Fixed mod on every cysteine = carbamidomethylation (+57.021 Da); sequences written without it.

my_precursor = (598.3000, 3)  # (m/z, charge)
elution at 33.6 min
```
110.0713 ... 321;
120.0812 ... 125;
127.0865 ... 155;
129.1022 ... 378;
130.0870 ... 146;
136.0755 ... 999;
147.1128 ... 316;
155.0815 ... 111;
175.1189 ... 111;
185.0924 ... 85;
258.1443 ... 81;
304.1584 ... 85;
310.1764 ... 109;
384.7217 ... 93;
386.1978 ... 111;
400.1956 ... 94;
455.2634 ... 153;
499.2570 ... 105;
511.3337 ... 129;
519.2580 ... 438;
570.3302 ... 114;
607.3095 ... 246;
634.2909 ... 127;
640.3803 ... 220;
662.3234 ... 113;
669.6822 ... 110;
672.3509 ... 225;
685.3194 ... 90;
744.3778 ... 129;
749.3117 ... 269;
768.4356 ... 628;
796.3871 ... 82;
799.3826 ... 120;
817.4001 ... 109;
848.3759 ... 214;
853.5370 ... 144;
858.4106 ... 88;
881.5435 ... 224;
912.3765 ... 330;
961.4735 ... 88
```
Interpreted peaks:
b2-NH3^2	127.0865
y1-H2O	129.1022
y1-NH3	130.0870
immonium Y	136.0755
y1	147.1128
y2-NH3	258.1443
b6^2	384.7217
y4-CH4SO	455.2634
b4	511.3337
y4	519.2580
y5	634.2909
b5	640.3803
y6-CH4SO	685.3194
y6	749.3117
b6	768.4356
y7-CH4SO	848.3759
y7	912.3765
Possible sequences:
1) IRLQEQIYDDPM[+15.9949]QK, 99%
Modified residues: oxidation on M12; Calculated mass: 1791.8825 Da; Mass error: -2.4 ppm; Backbone bonds with an ion: 8 of 13; Protein match: Protein piccolo (Pclo, Q9QYX7); Location: 1928-1941; Order taken from the database: I1-Q4, P11-Q13

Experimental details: The study covers Homo sapiens and Mus musculus. Experimental condition: strain: C57BL/6; material: cerebellum; genotype: wild type; extract: whole tissue lysate (8 M urea); method: Orbitrap Exploris 480. The enzyme used for digestion was trypsin. Fragmentation = HCD.